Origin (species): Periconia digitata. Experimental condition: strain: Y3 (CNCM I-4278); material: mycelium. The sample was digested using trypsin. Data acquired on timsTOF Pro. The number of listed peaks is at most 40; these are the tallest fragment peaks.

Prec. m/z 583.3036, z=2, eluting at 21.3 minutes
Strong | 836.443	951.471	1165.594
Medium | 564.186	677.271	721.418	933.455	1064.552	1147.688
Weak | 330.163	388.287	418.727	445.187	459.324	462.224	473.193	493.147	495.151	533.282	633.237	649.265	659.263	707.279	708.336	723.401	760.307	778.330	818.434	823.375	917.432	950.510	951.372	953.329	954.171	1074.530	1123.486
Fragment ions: 330.163 -> b3, 388.287 -> y3, 418.727 -> y7²⁺, 445.187 -> b4, 459.324 -> y4, 707.279 -> b6, 721.418 -> y6, 760.307 -> b7-H2O, 818.434 -> y7-H2O, 836.443 -> y7, 933.455 -> y8-H2O, 951.471 -> y8, 1064.552 -> y9, 1165.594 -> precursor
Leading candidate: TLDDFDALKK
Est. probability: 0.99
Molecular formula: C52H84N12O18 | Monoisotopic mass: 1164.6027 Da | Precursor error: -8.6 ppm | Matched intensity: 78% | Bonds covered: 6 of 9 | Protein: 1,3-beta-glucanosyltransferase (PDIGIT_LOCUS5878, A0A9W4UDD3) | Protein positions: 314-323 | Organism: Periconia digitata